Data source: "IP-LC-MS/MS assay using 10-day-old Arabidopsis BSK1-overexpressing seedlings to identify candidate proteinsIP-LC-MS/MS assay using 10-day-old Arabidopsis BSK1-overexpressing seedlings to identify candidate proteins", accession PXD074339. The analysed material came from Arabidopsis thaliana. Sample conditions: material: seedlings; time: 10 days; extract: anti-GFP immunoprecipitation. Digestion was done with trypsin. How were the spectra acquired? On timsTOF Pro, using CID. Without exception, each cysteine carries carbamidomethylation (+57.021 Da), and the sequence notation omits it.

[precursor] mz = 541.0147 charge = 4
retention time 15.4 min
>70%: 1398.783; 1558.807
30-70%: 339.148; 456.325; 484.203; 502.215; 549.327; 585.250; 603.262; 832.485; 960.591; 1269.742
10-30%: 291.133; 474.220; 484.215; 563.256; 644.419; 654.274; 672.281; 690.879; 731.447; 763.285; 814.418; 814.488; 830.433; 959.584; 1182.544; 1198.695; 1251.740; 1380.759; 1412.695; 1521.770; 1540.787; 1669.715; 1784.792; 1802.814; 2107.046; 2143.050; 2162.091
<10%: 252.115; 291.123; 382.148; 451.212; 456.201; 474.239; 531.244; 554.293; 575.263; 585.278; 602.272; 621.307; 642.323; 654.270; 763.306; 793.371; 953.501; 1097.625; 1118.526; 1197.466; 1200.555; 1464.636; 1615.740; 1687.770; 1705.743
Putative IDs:
1. HNSYTCEATHKTSTSPIVK | 90%
Theoretical neutral mass: 2160.0270 Da; Share of listed intensity explained: 69%; Bonds covered: 13 of 18; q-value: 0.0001; Residues whose order the peaks leave open: H1-N2, S13-S15, I17-K19
Interpreted peaks: 456.33 (y4), 731.45 (y7 +STS), 832.49 (y8 +T), 960.59 (y9 +K), 549.33 (y10²⁺ +H), 1198.70 (y11 +T), 1269.74 (y12 +A), 1398.78 (y13 +E), 1558.81 (y14 +C), 830.43 (y15²⁺ +T), 252.12 (b2 +HN), 339.15 (b3 +S), 502.22 (b4 +Y), 603.26 (b5 +T), 763.29 (b6 +C), 382.15 (b6²⁺), 1705.74 (b15), 1802.81 (b16 +P), 814.49 (y8-H2O), 1251.74 (y12-H2O), 1380.76 (y13-H2O), 690.88 (y13-H2O²⁺), 1540.79 (y14-H2O), 484.20 (b4-H2O), 585.25 (b5-H2O), 1784.79 (b16-H2O), 575.26 (a5)